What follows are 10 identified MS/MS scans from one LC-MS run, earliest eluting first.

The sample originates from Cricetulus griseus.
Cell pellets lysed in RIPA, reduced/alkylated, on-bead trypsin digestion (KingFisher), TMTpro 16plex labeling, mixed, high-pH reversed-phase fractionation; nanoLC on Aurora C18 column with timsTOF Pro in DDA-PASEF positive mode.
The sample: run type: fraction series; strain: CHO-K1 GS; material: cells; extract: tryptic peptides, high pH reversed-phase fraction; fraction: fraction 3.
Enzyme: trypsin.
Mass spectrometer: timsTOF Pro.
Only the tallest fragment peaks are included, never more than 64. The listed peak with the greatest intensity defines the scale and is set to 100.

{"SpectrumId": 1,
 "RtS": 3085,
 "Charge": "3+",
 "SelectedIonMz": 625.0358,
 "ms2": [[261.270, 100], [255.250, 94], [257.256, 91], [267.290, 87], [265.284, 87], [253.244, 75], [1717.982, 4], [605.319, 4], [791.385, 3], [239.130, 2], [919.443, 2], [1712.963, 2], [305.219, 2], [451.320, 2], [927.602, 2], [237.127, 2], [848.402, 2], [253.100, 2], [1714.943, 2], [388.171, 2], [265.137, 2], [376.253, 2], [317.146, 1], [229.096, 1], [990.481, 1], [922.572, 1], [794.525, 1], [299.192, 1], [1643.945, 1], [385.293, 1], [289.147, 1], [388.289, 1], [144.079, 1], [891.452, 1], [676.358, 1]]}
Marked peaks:
| m/z | ion |
|---|---|
| 605.32 | b4 |
| 791.39 | b6 |
| 919.44 | b8 |
| 451.32 | y1 |
| 848.40 | b7 |
| 376.25 | b1 |
| 990.48 | b9 |
| 891.45 | a8 |
| 676.36 | b5 |
Possible peptides:
- [+304.2071]-AGGDADGAAK[+304.2071]K[+304.2071] - probable, 90%
Intensity explained: 3%
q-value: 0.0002

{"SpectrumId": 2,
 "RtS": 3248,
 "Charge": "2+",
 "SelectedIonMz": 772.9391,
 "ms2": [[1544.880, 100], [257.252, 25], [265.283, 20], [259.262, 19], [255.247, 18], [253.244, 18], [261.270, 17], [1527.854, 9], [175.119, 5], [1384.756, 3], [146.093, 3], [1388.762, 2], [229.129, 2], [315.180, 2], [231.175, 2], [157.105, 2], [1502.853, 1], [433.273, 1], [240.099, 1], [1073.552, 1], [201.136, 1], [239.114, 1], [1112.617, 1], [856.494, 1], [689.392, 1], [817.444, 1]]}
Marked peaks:
| m/z | ion |
|---|---|
| 1544.88 | parent |
| 175.12 | y1 |
| 229.13 | y2-NH3 |
| 433.27 | b1 |
| 1073.55 | b6 |
| 1112.62 | y9 |
| 856.49 | y7 |
| 689.39 | b3 |
| 817.44 | b4 |
Possible peptides:
- [+304.2071]-QQQQQQLLAR - probable, 90%
Intensity explained: 44%
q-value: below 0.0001
Species: Cricetulus griseus

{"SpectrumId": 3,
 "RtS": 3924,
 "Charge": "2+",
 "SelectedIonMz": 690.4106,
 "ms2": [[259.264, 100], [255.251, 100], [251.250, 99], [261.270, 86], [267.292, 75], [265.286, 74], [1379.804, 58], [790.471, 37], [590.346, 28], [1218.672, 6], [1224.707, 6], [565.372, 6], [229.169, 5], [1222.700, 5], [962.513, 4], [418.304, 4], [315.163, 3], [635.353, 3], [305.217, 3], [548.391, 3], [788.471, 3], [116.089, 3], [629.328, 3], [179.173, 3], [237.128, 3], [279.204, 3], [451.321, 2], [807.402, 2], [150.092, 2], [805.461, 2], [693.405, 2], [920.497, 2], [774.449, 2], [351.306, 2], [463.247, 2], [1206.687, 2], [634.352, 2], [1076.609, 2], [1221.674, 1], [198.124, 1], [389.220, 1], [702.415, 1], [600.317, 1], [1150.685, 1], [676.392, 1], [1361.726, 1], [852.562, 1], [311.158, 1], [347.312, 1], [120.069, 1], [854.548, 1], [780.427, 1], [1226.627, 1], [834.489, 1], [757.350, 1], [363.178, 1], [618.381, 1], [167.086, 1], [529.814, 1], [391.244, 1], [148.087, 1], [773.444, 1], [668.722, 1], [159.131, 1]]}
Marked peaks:
| m/z | ion |
|---|---|
| 790.47 | y4 |
| 590.35 | b3 |
| 565.37 | y2 |
| 962.51 | y6 |
| 418.30 | b1 |
| 305.22 | tag ion |
| 451.32 | y1 |
| 676.39 | y3-NH3 |
| 773.44 | y4-NH3 |
Possible peptides:
- [+304.2071]-LGDPQNK[+304.2071] - probable, 85%
Intensity explained: 11%
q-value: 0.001
Species: Cricetulus griseus

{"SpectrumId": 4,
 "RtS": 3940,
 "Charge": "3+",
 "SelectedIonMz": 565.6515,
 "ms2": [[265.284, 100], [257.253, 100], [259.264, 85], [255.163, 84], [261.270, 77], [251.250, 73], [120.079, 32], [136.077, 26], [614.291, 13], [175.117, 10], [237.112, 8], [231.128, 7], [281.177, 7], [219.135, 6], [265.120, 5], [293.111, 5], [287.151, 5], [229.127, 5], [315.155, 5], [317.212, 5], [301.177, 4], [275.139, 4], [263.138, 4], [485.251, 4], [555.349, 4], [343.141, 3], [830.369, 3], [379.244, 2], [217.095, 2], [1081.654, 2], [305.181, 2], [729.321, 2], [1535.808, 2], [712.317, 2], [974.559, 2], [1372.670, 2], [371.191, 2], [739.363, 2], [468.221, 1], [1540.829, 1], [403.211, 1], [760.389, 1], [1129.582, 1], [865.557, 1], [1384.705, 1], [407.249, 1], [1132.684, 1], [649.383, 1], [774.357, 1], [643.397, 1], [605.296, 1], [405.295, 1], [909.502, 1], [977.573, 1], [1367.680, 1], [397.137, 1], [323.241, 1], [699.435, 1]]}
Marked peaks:
| m/z | ion |
|---|---|
| 120.08 | immonium F |
| 136.08 | immonium Y |
| 614.29 | y4 |
| 175.12 | y1 |
| 485.25 | y3 |
| 830.37 | y6 |
| 1081.65 | b4 |
| 729.32 | y5 |
| 468.22 | y3-NH3 |
Possible peptides:
- [+304.2071]-QK[+304.2071]TDEYFR - probable, 90%
Intensity explained: 13%
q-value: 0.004
Species: Cricetulus griseus

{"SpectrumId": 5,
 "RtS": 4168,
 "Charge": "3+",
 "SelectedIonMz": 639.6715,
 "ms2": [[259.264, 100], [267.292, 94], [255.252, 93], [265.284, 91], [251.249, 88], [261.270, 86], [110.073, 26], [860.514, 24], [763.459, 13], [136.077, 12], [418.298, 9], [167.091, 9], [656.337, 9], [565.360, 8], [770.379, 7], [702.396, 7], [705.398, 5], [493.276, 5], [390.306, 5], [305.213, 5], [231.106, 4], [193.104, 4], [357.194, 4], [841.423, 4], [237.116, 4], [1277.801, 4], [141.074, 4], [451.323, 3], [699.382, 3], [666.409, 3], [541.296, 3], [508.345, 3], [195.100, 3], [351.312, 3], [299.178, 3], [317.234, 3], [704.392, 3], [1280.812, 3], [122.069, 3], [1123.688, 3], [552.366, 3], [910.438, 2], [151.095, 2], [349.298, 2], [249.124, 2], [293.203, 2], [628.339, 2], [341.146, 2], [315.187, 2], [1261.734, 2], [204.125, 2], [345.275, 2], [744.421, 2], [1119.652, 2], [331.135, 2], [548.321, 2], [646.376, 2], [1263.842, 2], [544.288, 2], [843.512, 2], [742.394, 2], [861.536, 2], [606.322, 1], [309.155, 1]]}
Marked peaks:
| m/z | ion |
|---|---|
| 110.07 | immonium H |
| 136.08 | immonium Y |
| 656.34 | b3 |
| 565.36 | y3 |
| 770.38 | b4 |
| 493.28 | b2 |
| 305.21 | tag ion |
| 841.42 | b5 |
| 451.32 | y1 |
| 508.35 | y2 |
| 628.34 | a3 |
Possible peptides:
- [+304.2071]-MGYNAC[+57.0215]TLHGGK[+304.2071] - probable, 90%
Intensity explained: 10%
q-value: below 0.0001
Species: Cricetulus griseus

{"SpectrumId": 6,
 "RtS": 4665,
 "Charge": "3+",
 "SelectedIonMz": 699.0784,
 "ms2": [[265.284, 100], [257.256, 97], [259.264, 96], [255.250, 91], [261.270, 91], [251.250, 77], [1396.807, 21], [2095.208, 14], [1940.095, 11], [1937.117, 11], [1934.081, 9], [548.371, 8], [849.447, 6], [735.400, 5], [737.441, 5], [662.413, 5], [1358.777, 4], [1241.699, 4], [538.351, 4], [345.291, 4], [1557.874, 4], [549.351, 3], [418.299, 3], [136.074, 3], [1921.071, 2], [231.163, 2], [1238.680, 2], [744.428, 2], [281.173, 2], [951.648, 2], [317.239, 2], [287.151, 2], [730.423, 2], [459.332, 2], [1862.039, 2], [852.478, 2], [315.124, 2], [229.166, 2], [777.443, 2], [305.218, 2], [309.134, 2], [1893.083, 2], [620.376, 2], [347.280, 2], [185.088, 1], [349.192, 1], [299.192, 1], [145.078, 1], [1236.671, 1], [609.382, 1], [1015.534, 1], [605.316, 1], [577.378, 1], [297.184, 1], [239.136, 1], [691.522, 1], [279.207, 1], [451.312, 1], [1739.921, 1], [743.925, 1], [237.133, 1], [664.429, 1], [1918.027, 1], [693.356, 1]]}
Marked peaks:
| m/z | ion |
|---|---|
| 2095.21 | parent |
| 735.40 | b7-NH3++ |
| 737.44 | y4 |
| 1358.78 | b6 |
| 538.35 | y2 |
| 1557.87 | b8 |
| 136.07 | immonium Y |
| 951.65 | b3 |
| 852.48 | y5 |
| 609.38 | y3 |
| 1015.53 | y6 |
| 451.31 | y1 |
| 743.93 | b7++ |
Possible peptides:
- [+304.2071]-K[+304.2071]LTEYDQASK[+304.2071] - probable, 90%
Intensity explained: 6%
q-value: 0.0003
Probable co-eluting peptide: [+304.2071]-IMADNPK[+304.2071] (2+, m/z 698.91): y2 548.37, b3 620.38, y3 662.41, y4 777.44, b5 849.45

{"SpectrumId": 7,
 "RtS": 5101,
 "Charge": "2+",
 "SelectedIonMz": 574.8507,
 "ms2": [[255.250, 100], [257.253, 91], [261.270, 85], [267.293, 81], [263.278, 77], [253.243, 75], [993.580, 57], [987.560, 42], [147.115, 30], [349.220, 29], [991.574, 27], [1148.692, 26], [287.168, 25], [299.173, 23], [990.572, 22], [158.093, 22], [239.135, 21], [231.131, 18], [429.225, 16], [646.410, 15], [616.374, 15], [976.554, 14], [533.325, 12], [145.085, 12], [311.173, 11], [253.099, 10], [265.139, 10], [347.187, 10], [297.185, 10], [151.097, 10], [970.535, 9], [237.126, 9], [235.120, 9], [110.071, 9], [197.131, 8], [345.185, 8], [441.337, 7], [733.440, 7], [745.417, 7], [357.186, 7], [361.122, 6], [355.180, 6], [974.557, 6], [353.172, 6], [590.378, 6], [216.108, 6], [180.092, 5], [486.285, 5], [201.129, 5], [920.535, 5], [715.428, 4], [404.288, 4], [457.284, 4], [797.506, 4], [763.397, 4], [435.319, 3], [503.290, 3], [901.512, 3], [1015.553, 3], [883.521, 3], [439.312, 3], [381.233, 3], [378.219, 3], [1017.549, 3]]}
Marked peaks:
| m/z | ion |
|---|---|
| 1148.69 | parent |
| 158.09 | y1-NH3 |
| 646.41 | b3 |
| 616.37 | y5 |
| 533.33 | b2 |
| 733.44 | b4 |
| 745.42 | y6 |
| 715.43 | b4-H2O |
| 404.29 | b1 |
| 503.29 | y4 |
Possible peptides:
- [+304.2071]-VELSQLR - probable, 90%
Intensity explained: 10%
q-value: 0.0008

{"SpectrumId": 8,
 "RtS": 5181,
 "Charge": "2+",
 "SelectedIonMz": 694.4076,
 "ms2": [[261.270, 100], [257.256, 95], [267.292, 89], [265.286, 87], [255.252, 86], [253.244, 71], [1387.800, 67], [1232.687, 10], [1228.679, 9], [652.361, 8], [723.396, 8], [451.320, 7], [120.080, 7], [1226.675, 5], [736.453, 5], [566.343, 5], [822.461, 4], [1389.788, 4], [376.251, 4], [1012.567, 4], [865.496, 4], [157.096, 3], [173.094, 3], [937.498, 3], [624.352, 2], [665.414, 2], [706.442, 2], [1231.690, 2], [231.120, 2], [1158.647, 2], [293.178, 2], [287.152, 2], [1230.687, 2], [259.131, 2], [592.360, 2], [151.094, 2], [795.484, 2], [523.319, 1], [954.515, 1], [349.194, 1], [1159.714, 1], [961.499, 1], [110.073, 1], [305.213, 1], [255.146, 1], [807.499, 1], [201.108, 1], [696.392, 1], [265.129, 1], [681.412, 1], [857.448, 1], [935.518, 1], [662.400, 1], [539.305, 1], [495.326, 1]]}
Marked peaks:
| m/z | ion |
|---|---|
| 1387.80 | parent |
| 652.36 | b3 |
| 723.40 | b4 |
| 451.32 | y1 |
| 120.08 | immonium F |
| 736.45 | y4 |
| 566.34 | y2 |
| 822.46 | b5 |
| 376.25 | b1 |
| 1012.57 | y6 |
| 865.50 | y5 |
| 937.50 | b6 |
| 665.41 | y3 |
| 523.32 | b2 |
| 305.21 | tag ion |
| 495.33 | a2 |
Possible peptides:
- [+304.2071]-AFEAVDK[+304.2071] - probable, 90%
Intensity explained: 18%
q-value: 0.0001

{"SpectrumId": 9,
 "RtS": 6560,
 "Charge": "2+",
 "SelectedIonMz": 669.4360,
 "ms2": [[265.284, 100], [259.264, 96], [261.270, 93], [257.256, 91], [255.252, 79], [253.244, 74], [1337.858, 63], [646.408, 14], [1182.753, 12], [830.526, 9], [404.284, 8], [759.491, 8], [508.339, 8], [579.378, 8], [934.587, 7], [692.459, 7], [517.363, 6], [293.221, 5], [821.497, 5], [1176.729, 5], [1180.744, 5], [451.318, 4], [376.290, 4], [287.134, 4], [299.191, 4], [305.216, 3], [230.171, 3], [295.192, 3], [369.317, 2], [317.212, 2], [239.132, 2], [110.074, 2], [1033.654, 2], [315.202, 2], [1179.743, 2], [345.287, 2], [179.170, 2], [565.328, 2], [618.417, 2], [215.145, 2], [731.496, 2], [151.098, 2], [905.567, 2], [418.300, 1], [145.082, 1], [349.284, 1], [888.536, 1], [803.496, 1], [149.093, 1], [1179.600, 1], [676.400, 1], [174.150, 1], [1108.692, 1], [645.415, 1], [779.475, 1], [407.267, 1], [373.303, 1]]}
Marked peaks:
| m/z | ion |
|---|---|
| 1337.86 | parent |
| 646.41 | b3 |
| 830.53 | b5 |
| 404.28 | b1 |
| 759.49 | b4 |
| 508.34 | y2 |
| 579.38 | y3 |
| 934.59 | y6 |
| 692.46 | y4 |
| 517.36 | b2 |
| 821.50 | y5 |
| 451.32 | y1 |
| 376.29 | a1 |
| 618.42 | a3 |
| 731.50 | a4 |
| 803.50 | y5-H2O |
Possible peptides:
- [+304.2071]-VLELAGK[+304.2071] - probable, 85%
Intensity explained: 20%
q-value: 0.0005

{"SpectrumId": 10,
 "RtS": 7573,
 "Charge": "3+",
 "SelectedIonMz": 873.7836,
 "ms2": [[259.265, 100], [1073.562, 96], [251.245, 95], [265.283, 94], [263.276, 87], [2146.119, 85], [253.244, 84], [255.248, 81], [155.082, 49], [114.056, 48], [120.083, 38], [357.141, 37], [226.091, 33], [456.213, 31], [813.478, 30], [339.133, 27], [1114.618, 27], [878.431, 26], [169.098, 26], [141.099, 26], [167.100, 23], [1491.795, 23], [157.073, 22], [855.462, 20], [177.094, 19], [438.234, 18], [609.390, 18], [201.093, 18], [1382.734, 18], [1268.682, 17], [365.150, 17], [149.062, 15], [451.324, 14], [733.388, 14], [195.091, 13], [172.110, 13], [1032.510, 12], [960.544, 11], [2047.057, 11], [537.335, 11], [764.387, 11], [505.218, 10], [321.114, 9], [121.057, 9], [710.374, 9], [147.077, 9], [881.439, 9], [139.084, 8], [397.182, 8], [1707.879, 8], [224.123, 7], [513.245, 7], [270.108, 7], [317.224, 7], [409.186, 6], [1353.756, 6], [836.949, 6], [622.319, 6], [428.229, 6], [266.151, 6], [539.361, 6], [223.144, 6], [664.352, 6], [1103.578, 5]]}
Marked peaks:
| m/z | ion |
|---|---|
| 1073.56 | y21++ |
| 2146.12 | y21 |
| 114.06 | b1 |
| 357.14 | b4-H2O |
| 813.48 | y5 |
| 1114.62 | y8 |
| 438.23 | int. PPATA |
| 609.39 | y3 |
| 1382.73 | y12 |
| 1268.68 | y10 |
| 960.54 | y6 |
| 513.25 | int. PGPGFG |
| 270.11 | b3-H2O |
| 409.19 | int. GFGF |
| 266.15 | int. PPA |
Possible peptides:
- [+42.0106]-ASSSVPPATAPSAAGGPGPGFGFASK[+304.2071] - probable, 90%
Intensity explained: 27%
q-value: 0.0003
Species: Cricetulus griseus